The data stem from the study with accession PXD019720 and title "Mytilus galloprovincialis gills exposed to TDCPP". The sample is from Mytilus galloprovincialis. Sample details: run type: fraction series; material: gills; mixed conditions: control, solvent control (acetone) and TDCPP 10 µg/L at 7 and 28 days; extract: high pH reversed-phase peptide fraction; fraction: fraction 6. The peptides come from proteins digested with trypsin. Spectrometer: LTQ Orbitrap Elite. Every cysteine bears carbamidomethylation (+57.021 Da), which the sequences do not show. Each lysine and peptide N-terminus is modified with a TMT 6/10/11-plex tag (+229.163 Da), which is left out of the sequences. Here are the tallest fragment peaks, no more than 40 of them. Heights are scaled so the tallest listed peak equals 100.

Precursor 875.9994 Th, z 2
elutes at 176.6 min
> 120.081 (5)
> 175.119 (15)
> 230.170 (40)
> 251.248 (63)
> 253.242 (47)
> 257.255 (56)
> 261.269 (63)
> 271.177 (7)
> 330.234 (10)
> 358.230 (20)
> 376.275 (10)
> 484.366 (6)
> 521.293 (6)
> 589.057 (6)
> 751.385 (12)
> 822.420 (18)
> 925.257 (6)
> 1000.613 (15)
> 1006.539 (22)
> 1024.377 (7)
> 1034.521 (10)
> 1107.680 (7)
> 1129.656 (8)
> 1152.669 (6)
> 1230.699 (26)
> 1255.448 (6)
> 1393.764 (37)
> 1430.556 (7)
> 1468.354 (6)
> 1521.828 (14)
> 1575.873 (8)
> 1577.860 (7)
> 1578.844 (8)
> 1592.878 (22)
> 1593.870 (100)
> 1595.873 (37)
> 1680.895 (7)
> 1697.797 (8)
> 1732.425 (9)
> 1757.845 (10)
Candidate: QYTEALALGSSLLR
Confidence in the match: 0.99
Could also be: none
Monoisotopic mass: 1749.9828 Da
Error: +0.8 ppm
Explained intensity: 30%
Bond coverage: 7 of 13
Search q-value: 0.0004
Taxon: Mytilus galloprovincialis
Order not fixed by the main ion series: L6-A7, L8-L13
Peak assignments:
> 120.081 (5) [unknown]
> 175.119 (15) [y1]
> 230.170 (40) [cleaved tag]
> 251.248 (63) [unknown]
> 253.242 (47) [unknown]
> 257.255 (56) [unknown]
> 261.269 (63) [unknown]
> 271.177 (7) [y2-NH3]
> 330.234 (10) [a1]
> 358.230 (20) [b1]
> 376.275 (10) [unknown]
> 484.366 (6) [unknown]
> 521.293 (6) [b2]
> 589.057 (6) [unknown]
> 751.385 (12) [b4]
> 822.420 (18) [b5]
> 925.257 (6) [unknown]
> 1000.613 (15) [y10]
> 1006.539 (22) [b7]
> 1024.377 (7) [unknown]
> 1034.521 (10) [unknown]
> 1107.680 (7) [unknown]
> 1129.656 (8) [y11]
> 1152.669 (6) [unknown]
> 1230.699 (26) [y12]
> 1255.448 (6) [unknown]
> 1393.764 (37) [y13]
> 1430.556 (7) [unknown]
> 1468.354 (6) [unknown]
> 1521.828 (14) [unknown]
> 1575.873 (8) [unknown]
> 1577.860 (7) [unknown]
> 1578.844 (8) [unknown]
> 1592.878 (22) [unknown]
> 1593.870 (100) [unknown]
> 1595.873 (37) [unknown]
> 1680.895 (7) [unknown]
> 1697.797 (8) [unknown]
> 1732.425 (9) [unknown]
> 1757.845 (10) [unknown]